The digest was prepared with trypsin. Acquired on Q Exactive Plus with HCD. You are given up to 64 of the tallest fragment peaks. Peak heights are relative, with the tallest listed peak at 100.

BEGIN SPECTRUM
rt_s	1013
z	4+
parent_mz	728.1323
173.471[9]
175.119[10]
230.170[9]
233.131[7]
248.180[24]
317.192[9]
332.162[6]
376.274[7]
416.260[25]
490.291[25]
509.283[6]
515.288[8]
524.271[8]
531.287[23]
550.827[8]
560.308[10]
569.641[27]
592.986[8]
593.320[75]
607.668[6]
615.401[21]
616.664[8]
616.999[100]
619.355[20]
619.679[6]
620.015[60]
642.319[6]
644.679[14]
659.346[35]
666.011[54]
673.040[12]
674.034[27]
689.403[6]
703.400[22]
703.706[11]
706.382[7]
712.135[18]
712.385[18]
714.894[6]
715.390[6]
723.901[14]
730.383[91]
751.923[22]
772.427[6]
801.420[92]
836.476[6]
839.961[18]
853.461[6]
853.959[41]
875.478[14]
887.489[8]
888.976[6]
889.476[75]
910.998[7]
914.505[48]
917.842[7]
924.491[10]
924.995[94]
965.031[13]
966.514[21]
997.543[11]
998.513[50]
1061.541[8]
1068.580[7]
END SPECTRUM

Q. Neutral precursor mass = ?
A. Multiplying (m/z − 1.00728) by 4 gives a neutral mass of 2908.500 Da.

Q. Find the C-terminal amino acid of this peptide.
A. Arginine (R)

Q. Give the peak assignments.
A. 175.12 [y1] | 230.17 [tag ion] | 317.19 [y3] | 332.16 [int(PYA)] | 416.26 [y4] | 515.29 [b10^3] | 531.29 [y5] | 569.64 [b11^3] | 593.32 [b12^3] | 617.00 [b13^3] | 642.32 [y6-17] | 659.35 [y6] | 666.01 [b14^3] | 703.71 [b15^3] | 712.14 [p-64^4] | 712.39 [p-64^4 iso1] | 714.89 [b9-18^2] | 715.39 [b9-17^2] | 723.90 [b9^2] | 730.38 [y7] | 772.43 [b10^2] | 801.42 [y8] | 853.96 [b11^2] | 889.48 [b12^2] | 914.51 [y9] | 925.00 [b13^2] | 997.54 [y10-64] | 998.51 [b14^2] | 1061.54 [y10] | 1068.58 [y11-64]

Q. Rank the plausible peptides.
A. [+229.1629]-VK[+229.1629]ADRDESSPYAAM[+15.9949]LAAQDVAAR
Estimated probability: 99%
Competing matches: none

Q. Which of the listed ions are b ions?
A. b9, b10, b11, b12, b13, b14 and b15.

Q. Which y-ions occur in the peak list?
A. y1, y3, y4, y5, y6, y7, y8, y9 and y10.